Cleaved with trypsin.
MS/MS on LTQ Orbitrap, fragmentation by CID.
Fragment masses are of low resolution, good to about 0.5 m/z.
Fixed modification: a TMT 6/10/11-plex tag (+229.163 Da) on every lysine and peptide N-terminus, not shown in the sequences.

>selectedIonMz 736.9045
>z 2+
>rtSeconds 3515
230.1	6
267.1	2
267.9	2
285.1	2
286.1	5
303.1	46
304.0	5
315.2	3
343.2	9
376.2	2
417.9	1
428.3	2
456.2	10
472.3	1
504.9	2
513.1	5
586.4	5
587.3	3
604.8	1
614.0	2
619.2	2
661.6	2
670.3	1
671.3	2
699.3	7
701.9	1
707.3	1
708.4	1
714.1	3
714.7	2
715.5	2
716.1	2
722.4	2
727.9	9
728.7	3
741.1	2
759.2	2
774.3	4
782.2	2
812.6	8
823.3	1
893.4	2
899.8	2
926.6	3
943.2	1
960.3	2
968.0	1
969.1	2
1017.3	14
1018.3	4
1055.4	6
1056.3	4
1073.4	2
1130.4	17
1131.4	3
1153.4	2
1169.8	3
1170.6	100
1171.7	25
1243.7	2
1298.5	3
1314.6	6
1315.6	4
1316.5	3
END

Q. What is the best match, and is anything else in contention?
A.
1) LIGWLNEDQR [almost certain, 99%]

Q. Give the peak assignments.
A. 303.1 is y2, 774.3 is y6, 960.3 is y7, 1017.3 is y8, 1130.4 is y9, 343.2 is b1, 456.2 is b2, 699.3 is b4, 926.6 is b6, 1055.4 is b7, 1170.6 is b8, 1298.5 is b9, 286.1 is y2-NH3, 1153.4 is b8-NH3, 315.2 is a1, 428.3 is a2, 727.9 is precursor-H2O(2+), 1018.3 is y8 isotope, 1056.3 is b7 isotope, 1131.4 is y9 isotope, 1171.7 is b8 isotope

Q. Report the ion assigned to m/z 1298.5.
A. Identity of m/z 1298.5: b9 - the first 9 residues (LIGWLNEDQ), charge 1+.